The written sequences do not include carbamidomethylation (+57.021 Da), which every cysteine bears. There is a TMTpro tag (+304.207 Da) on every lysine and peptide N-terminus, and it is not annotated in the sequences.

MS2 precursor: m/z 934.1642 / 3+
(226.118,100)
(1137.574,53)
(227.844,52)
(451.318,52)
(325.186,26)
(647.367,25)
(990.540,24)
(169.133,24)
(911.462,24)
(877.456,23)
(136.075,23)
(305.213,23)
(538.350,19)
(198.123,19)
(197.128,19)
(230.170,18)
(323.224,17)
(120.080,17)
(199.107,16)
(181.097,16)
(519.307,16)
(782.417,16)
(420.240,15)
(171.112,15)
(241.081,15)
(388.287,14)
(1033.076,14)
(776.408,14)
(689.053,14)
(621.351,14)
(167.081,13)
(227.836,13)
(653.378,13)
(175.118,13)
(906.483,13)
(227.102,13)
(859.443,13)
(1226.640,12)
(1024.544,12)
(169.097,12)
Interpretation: DVQETLM(ox)PQVLTTLEEDSK
Confidence in the match: 0.99
PTMs: oxidation on M7
Cleavages seen: 14 of 18
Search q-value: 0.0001
Measured neutral mass: 2799.471 Da
Matched peaks: b7 at 1137.574 | y1 at 451.318 | int PQV at 325.186 | b3 at 647.367 | b6 at 990.540 | y5 at 911.462 | b5 at 877.456 | intact tag at 305.213 | y2 at 538.350 | b2 at 519.307 | y4 at 782.417 | b1 at 420.240 | b4 at 776.408 | y3 at 653.378 | b5-H2O at 859.443 | y8 at 1226.640 | y6 at 1024.544

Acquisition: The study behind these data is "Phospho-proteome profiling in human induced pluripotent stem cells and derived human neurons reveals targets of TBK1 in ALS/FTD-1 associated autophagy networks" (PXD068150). Organism(s): Homo sapiens. Digestion was done with trypsin. The technique used to fragment the peptides was HCD.